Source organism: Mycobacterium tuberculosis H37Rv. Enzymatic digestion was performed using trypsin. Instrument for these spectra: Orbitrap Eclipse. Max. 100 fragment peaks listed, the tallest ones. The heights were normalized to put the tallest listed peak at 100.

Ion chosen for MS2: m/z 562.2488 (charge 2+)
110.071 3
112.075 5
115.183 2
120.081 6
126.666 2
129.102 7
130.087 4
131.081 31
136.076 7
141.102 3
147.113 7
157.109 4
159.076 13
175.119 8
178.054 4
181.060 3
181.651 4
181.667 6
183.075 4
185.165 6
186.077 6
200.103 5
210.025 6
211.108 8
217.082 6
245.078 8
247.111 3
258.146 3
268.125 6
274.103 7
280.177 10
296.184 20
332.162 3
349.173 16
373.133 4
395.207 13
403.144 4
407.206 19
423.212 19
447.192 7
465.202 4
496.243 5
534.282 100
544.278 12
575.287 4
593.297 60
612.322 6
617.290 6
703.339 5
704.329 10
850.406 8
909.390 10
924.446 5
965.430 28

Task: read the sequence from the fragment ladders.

The neutral mass is 1122.483 Da for the 2+ precursor at m/z 562.2488.

y ions read from the C-terminal end; the starting point is water plus a proton (19.018):
y1 147.113: +128.095 = K
y3 349.173: +202.060 = possibly A + M, or D + S
y4 496.243: +147.070 = F
y5 593.297: +97.054 = P
y7 850.406: +257.109 = possibly A + W, or E + Q
y8 965.430: +115.024 = D
The gap from the last y ion to the whole peptide (MH+) is 158.06, which corresponds to possibly A + S, or G + T

The b ladder begins at 1.007 (a proton) and is read from the N-terminus:
b2 159.076: +158.069 = possibly A + S, or G + T
b3 274.103: +115.027 = D
b4 403.144: +129.041 = E

From b 403.144, y 593.297 and the neutral mass: 128.06 = Q

Combined: (158.069 Da)DEQPF(202.060 Da)K. These steps give only the mass of each gap.

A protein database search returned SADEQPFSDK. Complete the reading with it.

158.069 = SA (calculated 158.069)
202.060 = SD (calculated 202.059)
Total: 1122.483 Da calculated, 1122.483 Da from the precursor.

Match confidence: 0.99
Peak assignments: {"593.297": "y5", "131.081": "a2", "965.430": "y8", "349.173": "y3", "159.076": "b2", "704.329": "y6-NH3", "850.406": "y7", "274.103": "b3", "129.102": "y1-H2O", "447.192": "internal PFSD", "147.113": "y1", "120.081": "immonium F", "496.243": "y4", "703.339": "y6-H2O", "130.087": "y1-NH3", "575.287": "y5-H2O", "403.144": "b4", "332.162": "internal PFS"}